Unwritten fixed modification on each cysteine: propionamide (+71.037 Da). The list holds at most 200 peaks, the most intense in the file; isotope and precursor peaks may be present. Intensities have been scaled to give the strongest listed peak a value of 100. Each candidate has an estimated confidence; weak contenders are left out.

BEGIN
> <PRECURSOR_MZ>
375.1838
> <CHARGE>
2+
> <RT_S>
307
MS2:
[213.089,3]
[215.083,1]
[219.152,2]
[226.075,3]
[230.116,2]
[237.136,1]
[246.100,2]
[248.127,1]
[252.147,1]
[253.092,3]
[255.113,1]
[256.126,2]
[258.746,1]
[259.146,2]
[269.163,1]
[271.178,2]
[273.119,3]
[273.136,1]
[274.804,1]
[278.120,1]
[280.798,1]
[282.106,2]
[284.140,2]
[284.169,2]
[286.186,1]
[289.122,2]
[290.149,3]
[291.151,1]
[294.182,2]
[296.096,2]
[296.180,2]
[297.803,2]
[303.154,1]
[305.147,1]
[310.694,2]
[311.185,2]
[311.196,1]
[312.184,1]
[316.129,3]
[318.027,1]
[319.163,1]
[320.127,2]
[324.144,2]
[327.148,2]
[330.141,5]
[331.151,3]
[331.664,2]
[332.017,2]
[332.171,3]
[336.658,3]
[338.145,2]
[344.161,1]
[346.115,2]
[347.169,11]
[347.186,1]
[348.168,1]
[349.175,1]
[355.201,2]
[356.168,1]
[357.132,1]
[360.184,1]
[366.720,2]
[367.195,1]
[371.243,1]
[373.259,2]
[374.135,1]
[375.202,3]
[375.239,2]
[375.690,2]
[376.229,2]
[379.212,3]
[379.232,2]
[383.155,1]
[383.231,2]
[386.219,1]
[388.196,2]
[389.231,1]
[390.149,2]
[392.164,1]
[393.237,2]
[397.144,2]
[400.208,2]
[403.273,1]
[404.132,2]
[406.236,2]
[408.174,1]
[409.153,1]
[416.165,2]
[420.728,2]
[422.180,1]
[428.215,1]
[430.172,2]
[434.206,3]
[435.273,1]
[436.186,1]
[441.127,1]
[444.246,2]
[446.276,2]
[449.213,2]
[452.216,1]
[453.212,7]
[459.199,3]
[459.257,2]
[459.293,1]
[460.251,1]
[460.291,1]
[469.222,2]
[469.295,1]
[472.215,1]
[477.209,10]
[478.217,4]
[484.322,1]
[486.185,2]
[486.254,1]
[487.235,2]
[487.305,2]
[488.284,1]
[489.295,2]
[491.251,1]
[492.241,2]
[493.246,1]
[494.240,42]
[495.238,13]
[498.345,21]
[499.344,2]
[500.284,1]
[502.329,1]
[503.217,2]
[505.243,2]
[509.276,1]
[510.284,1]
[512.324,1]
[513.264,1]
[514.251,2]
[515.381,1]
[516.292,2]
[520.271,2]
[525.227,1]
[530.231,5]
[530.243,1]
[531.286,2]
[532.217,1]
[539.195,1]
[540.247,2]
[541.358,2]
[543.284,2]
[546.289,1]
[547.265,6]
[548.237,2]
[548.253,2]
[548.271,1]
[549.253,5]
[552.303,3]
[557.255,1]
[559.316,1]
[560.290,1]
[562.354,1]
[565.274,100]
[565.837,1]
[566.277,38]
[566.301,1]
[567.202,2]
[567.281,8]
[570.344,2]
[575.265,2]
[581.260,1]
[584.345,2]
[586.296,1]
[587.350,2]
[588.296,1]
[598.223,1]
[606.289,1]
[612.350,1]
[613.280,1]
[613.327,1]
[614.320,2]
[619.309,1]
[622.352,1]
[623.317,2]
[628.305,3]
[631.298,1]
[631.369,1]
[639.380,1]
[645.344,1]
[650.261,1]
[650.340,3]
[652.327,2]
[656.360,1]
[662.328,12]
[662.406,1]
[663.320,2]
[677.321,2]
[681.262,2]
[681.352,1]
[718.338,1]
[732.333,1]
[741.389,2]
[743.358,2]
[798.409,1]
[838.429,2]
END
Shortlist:
1. SPAFGDR (confidence 98%)
Formula: C32H48N10O11; Precursor mass error: +3.5 ppm; Matched intensity: 45%; Bond coverage: 5 of 6; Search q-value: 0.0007; From protein: Delta-aminolevulinic acid dehydratase (ALAD, P13716); Specificity: one end was not made by the enzyme
Peaks accounted for:
b3+	256.126
y2-NH3+	273.119
y2+	290.149
y2+ M+1	291.151
internal FGD	320.127
y3-NH3+	330.141
y6++	331.664
y3+	347.169
y4-NH3+	477.209
y4-NH3+ M+1	478.217
y4+	494.240
y4+ M+1	495.238
y5-H2O+	547.265
y5-NH3+	548.253
y5-H2O+ M+1	548.271
y5+	565.274
y5+ M+1	566.277
y5+ M+2	567.281
y6+	662.328

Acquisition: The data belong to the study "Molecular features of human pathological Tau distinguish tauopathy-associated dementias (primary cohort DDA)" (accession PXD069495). Source organism: Homo sapiens. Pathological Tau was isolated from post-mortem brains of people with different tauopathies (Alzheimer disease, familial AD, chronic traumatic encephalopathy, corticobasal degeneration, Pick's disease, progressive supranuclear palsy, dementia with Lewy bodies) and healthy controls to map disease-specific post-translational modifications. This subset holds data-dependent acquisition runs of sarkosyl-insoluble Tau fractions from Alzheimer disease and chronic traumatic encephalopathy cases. Proteins were proteolysed with trypsin. Which instrument? timsTOF Pro.